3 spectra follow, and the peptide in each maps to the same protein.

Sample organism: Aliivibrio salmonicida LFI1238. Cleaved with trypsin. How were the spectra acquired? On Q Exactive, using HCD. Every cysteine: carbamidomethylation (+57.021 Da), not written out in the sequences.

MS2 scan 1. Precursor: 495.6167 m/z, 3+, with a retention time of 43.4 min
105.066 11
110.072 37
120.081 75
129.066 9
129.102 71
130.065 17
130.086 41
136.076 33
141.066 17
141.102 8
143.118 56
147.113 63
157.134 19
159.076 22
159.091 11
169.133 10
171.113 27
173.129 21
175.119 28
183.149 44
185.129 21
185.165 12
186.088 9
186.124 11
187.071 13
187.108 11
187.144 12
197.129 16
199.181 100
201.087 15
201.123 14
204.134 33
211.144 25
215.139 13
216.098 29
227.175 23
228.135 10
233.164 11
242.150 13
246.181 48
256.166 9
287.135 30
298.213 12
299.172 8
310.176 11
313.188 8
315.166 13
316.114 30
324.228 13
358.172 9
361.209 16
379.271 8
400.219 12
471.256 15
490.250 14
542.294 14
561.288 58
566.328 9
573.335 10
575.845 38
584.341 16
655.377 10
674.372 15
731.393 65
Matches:
#1 SQAILAAVGIAEDVK (prob. 99%)
Fragment annotation: 129.102: y1-18 | 130.086: y1-17 | 147.113: y1 | 216.098: b2 | 228.135: int. AVG | 242.150: int. AAV | 246.181: y2 | 256.166: int. LAA | 287.135: b3 | 298.213: int. AIL | 299.172: int. AAVG | 313.188: int. QAI | 316.114: int. AED | 361.209: y3 | 400.219: b4 | 490.250: y4 | 561.288: y5 | 566.328: b6-18 | 584.341: b6 | 655.377: b7 | 674.372: y6 | 731.393: y7

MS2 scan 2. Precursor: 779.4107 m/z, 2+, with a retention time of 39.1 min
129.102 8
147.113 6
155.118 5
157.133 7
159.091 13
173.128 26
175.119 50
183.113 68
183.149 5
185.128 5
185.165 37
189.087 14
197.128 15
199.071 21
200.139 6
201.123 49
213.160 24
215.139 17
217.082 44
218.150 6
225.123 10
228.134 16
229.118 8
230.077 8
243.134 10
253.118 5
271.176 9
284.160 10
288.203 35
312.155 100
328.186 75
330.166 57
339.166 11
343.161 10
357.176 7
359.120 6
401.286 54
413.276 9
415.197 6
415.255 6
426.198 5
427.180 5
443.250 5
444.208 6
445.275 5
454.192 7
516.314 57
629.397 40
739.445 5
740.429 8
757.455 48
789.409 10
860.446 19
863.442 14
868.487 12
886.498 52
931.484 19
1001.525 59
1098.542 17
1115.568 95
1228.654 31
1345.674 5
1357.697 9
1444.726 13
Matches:
#1 ISELNDEQIDILR (prob. 99%)
Fragment annotation: 173.128: a2 | 175.119: y1 | 183.113: b2-18 | 189.087: int. SE-28 | 199.071: int. SE-18 | 200.139: int. LN-28 | 201.123: b2 | 215.139: int. EL-28 | 217.082: int. SE | 225.123: int. EL-18 | 228.134: int. LN | 229.118: int. ID | 230.077: int. ND | 243.134: int. EL | 271.176: y2-17 | 288.203: y2 | 312.155: b3-18 | 330.166: b3 | 339.166: int. ELN-18 | 343.161: int. LND | 357.176: int. ELN | 359.120: int. NDE | 401.286: y3 | 415.255: a4 | 443.250: b4 | 444.208: int. SELN | 516.314: y4 | 629.397: y5 | 739.445: y6-18 | 740.429: y6-17 | 757.455: y6 | 868.487: y7-18 | 886.498: y7 | 1001.525: y8 | 1098.542: y9-17 | 1115.568: y9 | 1228.654: y10 | 1357.697: y11 | 1444.726: y12

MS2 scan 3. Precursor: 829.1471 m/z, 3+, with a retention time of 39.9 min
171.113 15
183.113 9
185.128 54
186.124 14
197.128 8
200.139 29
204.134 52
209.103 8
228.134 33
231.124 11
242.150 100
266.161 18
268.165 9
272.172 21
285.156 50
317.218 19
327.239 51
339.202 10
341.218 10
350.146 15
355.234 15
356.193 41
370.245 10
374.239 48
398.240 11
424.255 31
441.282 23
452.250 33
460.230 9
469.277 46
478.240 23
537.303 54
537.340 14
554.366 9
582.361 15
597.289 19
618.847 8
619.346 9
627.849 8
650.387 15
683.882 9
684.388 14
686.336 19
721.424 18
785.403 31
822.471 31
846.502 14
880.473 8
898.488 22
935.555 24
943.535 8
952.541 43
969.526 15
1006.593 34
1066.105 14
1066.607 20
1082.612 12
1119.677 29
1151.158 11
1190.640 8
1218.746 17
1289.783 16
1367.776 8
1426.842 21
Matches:
#1 IAGINIPDHKHAVIALTAIYGIGK (prob. 99%)
Fragment annotation: 171.113: int. GI | 185.128: b2 | 186.124: y2-18 | 200.139: int. IN-28 | 204.134: y2 | 209.103: int. HA | 228.134: int. IN | 242.150: b3 | 266.161: int. HK | 285.156: int. GIN | 317.218: y3 | 327.239: a4 | 341.218: int. INI | 350.146: int. PDH | 355.234: b4 | 356.193: int. AGIN | 374.239: y4 | 398.240: int. GINI | 441.282: a5 | 452.250: b5-17 | 469.277: b5 | 478.240: int. PDHK | 537.303: y5 | 554.366: a6 | 582.361: b6 | 650.387: y6 | 683.882: b13^2 | 684.388: b13^2 iso1 | 686.336: int. PDHKHA | 721.424: y7 | 822.471: y8 | 846.502: y16^2 | 935.555: y9 | 943.535: y18-18^2 | 952.541: y18^2 | 1006.593: y10 | 1066.105: y20^2 | 1066.607: y20^2 iso1 | 1119.677: y11 | 1151.158: y22^2 | 1218.746: y12 | 1289.783: y13 | 1426.842: y14

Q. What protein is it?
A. Small ribosomal subunit protein uS13 (rpsM, B6EPU6).

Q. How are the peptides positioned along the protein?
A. IAGINIPDHKHAVIALTAIYGIGK (4-27), SQAILAAVGIAEDVK (30-44), ISELNDEQIDILR (45-57).

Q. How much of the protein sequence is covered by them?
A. 44% (52 of 118 residues).